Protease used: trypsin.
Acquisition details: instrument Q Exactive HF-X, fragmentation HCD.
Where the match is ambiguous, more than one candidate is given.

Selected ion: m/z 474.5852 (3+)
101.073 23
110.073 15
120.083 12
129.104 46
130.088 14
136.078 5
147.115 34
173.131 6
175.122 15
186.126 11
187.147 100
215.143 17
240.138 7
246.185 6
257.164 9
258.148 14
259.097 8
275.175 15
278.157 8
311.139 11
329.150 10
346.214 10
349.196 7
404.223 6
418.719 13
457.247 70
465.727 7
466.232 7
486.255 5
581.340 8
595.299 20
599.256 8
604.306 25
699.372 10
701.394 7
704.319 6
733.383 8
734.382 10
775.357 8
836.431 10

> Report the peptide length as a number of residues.
It contains 12 residues.

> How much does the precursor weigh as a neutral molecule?
1420.734 Da, found by subtracting 1.00728 from the m/z and multiplying the difference by 3.

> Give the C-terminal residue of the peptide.
It is lysine (K).

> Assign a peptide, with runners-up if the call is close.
{"TIEEIHNVHAMK": "very high, 99%"}

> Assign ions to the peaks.
m/z 187.147: a2
m/z 129.104: y1-H2O
m/z 147.115: y1
m/z 604.306: y10++
m/z 595.299: y10-H2O++
m/z 215.143: b2
m/z 110.073: imm(H)
m/z 130.088: y1-NH3
m/z 418.719: y7++
m/z 699.372: y6
m/z 836.431: y7
m/z 278.157: y2
m/z 259.097: internal EE
m/z 349.196: y3
m/z 486.255: y4

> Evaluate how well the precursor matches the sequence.
The calculated m/z is 474.5784, so the error is +14.4 ppm.